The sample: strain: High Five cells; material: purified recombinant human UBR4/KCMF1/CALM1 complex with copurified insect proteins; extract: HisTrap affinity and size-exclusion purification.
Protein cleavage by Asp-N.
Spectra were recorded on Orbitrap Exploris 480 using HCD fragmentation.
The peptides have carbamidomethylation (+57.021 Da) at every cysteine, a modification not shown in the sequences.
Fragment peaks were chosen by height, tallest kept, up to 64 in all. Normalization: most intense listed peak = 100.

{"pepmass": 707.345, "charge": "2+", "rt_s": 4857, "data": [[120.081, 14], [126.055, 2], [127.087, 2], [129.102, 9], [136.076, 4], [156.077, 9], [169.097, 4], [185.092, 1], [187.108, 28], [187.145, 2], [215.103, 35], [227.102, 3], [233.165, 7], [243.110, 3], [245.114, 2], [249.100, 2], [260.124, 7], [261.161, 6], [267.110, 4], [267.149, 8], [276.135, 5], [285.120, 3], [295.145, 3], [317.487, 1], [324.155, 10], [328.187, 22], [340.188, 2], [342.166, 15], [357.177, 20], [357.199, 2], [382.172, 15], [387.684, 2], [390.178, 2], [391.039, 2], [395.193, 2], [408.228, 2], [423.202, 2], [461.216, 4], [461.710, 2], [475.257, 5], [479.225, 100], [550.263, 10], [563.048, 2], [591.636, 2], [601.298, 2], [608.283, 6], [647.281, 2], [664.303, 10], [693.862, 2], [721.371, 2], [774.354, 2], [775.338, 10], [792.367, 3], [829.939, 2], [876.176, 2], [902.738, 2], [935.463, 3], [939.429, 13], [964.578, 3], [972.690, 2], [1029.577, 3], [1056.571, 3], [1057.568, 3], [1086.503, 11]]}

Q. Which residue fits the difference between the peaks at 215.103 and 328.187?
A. A residue mass of 113.084, that of leucine or isoleucine (L/I), matches the observed gap of 113.084.

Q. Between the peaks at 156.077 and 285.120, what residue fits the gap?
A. That is a gap of 129.043, so it matches glutamate (E) (residue mass 129.043).

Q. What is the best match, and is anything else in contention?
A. DVIFFQNAPPEH
Probability correct: 0.99

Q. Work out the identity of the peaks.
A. y4 (479.23), b2 (215.10), a2 (187.11), b3 (328.19), y3 (382.17), imm. F (120.08), y8 (939.43), y9 (1086.50), y5 (550.26), internal PPE (324.16), y7-NH3 (775.34), y6 (664.30), y1 (156.08), internal FF-CO (267.15), internal IF-CO (233.17), internal IF (261.16), b4 (475.26), internal FQ (276.14), y2-H2O (267.11), y4-H2O (461.22), internal AP (169.10), b8 (935.46), internal QN (243.11), y7 (792.37), internal PE (227.10), internal FF (295.15), y2 (285.12), y7-H2O (774.35), y8-NH3(2+) (461.71), internal FQN (390.18), internal FFQ (423.20), y7-H2O(2+) (387.68), y6-NH3 (647.28), internal APPE (395.19), internal IFF (408.23)

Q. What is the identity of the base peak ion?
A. Assignment for m/z 479.225: y4, i.e. the last 4 residues (PPEH), charge 1+.